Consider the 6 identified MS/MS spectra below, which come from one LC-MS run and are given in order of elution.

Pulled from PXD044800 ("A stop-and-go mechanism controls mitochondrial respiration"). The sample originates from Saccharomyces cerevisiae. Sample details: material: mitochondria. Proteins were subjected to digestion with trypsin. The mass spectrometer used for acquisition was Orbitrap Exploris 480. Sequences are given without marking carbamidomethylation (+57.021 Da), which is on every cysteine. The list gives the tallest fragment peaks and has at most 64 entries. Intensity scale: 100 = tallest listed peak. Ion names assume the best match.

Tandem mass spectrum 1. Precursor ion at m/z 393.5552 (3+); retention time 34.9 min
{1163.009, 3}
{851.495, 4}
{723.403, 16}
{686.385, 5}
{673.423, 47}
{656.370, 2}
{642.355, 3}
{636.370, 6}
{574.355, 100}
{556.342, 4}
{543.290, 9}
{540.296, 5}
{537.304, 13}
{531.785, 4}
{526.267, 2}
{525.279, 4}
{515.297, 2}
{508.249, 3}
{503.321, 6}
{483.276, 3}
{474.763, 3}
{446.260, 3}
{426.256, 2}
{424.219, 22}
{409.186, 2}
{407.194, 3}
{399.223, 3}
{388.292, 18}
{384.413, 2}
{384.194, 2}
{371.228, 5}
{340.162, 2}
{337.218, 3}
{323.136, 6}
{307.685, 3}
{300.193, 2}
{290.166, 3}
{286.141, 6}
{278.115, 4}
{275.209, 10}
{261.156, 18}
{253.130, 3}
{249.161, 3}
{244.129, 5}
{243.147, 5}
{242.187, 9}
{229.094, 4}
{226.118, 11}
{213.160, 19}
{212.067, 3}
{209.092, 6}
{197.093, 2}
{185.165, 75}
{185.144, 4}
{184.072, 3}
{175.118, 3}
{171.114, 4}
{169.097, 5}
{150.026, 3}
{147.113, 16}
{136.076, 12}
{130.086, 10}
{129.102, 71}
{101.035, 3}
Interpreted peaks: y1-H2O (129.10), y1-NH3 (130.09), immonium Y (136.08), y1 (147.11), b2-NH3 (197.09), y2-H2O (243.15), y2-NH3 (244.13), y2 (261.16), int. SVI (300.19), y3-NH3 (407.19), y3 (424.22), y7++ (426.26), y8-NH3++ (474.76), y8++ (483.28), a5 (515.30), b5-H2O (525.28), b5-NH3 (526.27), y9-NH3++ (531.79), y4 (537.30), y9++ (540.30), b5 (543.29), y5 (636.37), b6 (642.36), y6 (723.40), y7 (851.50)
Ranked matches:
1. VNNKSVIYNK 99%

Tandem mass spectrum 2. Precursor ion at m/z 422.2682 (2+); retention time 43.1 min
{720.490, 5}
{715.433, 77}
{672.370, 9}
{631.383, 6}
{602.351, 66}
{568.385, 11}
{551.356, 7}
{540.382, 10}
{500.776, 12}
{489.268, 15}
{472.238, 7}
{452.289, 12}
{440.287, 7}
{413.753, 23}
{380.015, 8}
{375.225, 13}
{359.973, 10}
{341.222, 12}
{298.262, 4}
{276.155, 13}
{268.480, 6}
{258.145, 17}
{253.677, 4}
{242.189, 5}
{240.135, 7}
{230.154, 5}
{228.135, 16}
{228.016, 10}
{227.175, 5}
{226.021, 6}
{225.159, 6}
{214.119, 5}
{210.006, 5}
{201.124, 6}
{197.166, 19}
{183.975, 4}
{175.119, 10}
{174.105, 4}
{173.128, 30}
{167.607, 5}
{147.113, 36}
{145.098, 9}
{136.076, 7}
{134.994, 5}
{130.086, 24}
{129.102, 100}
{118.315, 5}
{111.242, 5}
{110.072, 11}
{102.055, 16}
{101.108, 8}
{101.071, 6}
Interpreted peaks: a1 (101.11), immonium E (102.06), y1-H2O (129.10), y1-NH3 (130.09), y1 (147.11), int. NV (214.12), b2-NH3 (225.16), int. LL (227.18), int. LN (228.14), b2 (242.19), y2-H2O (258.15), y2 (276.16), int. LLN (341.22), y3 (375.23), precursor-NH3++ (413.75), int. LLNV (440.29), b4-NH3 (452.29), y4-NH3 (472.24), y4 (489.27), b5-NH3 (551.36), b5 (568.39), y5 (602.35), y6 (715.43)
Ranked matches:
1. KLLNVEK 99%

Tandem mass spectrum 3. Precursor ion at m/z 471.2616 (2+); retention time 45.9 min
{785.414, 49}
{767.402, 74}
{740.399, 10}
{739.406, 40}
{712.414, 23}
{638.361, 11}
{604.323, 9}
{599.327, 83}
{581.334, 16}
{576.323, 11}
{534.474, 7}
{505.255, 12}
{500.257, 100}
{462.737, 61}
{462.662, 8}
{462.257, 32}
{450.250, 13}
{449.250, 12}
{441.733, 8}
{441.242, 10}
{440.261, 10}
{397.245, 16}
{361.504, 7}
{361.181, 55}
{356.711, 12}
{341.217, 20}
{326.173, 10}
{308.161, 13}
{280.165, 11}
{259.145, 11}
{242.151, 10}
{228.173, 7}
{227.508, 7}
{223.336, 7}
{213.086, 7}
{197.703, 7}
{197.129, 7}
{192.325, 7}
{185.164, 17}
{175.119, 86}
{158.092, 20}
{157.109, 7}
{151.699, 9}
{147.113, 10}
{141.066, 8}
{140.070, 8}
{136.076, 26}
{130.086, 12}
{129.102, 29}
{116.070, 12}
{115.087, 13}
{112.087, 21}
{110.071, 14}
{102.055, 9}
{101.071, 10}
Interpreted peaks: immonium Q (101.07), immonium E (102.06), immonium R-NH3 (112.09), y1-H2O (157.11), y1-NH3 (158.09), y1 (175.12), b2 (213.09), y4++ (259.15), b3-H2O (308.16), b3 (326.17), y6-NH3++ (356.71), y3 (361.18), precursor-H2O++ (462.26), y4-NH3 (500.26), b5 (581.33), y5-NH3 (599.33), b6 (638.36), y6-NH3 (712.41), a7 (739.41), b7 (767.40)
Ranked matches:
1. (-17.03)-QTLVRGER 99%

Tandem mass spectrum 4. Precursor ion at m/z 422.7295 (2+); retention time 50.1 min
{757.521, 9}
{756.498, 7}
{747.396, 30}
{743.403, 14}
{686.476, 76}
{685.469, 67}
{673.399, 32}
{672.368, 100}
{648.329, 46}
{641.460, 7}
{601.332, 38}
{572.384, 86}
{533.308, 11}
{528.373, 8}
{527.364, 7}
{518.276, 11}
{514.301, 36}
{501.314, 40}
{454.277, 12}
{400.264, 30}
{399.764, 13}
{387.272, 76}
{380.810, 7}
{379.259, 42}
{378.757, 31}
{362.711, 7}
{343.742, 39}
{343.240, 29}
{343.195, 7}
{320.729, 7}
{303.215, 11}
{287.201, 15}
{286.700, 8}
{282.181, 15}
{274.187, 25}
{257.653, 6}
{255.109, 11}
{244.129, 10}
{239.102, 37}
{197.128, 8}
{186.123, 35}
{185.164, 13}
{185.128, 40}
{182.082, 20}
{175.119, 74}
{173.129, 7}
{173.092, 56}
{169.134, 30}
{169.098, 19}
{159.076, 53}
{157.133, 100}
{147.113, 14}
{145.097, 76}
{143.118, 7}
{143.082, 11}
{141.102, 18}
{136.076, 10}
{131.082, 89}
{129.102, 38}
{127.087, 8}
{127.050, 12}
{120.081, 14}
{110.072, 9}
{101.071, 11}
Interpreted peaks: a2 (145.10), b2 (173.09), y1 (175.12), b3 (244.13), y4++ (257.65), y4 (514.30), y5 (601.33), y6 (672.37), y7 (743.40)
Ranked matches:
1. TAASPIER 98%

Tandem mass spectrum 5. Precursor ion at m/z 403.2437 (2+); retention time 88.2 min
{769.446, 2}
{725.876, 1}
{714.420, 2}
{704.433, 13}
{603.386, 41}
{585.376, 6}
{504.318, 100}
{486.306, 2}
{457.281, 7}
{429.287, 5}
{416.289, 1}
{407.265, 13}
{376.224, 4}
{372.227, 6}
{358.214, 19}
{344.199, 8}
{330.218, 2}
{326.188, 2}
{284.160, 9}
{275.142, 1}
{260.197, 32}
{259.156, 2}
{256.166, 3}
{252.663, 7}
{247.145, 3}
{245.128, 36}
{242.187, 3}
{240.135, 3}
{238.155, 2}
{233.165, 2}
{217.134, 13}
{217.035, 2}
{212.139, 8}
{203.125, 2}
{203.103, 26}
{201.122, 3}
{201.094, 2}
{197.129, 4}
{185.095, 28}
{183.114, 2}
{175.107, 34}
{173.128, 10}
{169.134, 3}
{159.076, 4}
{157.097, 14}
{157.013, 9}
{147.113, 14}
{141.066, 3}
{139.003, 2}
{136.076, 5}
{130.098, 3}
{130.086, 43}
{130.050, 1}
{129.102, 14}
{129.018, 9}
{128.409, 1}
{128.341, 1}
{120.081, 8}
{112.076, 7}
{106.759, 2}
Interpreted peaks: immonium F (120.08), y1-H2O (129.10), y1-NH3 (130.09), y1 (147.11), int. VP-CO (169.13), int. TV-CO (173.13), a2 (175.11), int. TV-H2O (183.11), int. VP (197.13), int. TV (201.12), b2 (203.10), int. PF-CO (217.13), y2-H2O (242.19), int. PF (245.13), y4++ (252.66), y2 (260.20), b3-H2O (284.16), int. VPF (344.20), int. PFL (358.21), y3 (407.27), int. VPFL (457.28), y4-H2O (486.31), y4 (504.32), y5 (603.39), y6 (704.43)
Ranked matches:
1. TTVPFLK 99%

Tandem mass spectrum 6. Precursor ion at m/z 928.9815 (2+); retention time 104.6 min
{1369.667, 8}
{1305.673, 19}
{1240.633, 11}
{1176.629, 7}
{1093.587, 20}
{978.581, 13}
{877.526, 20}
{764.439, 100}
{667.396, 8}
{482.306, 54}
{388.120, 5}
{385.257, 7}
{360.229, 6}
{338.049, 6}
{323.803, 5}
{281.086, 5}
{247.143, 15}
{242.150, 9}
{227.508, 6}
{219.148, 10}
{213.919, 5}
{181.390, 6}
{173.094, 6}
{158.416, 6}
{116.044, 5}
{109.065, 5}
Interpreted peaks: a2 (219.15), int. LQ (242.15), b2 (247.14), b3 (360.23), y3 (385.26), y4 (482.31), y6 (667.40), y7 (764.44), y8 (877.53), y9 (978.58), y10 (1093.59), y11-CH4SO (1176.63), y11 (1240.63), y12-CH4SO (1305.67), y12 (1369.67)
Ranked matches:
1. VFLQEM(+15.99)DTLPGQPPLR 99%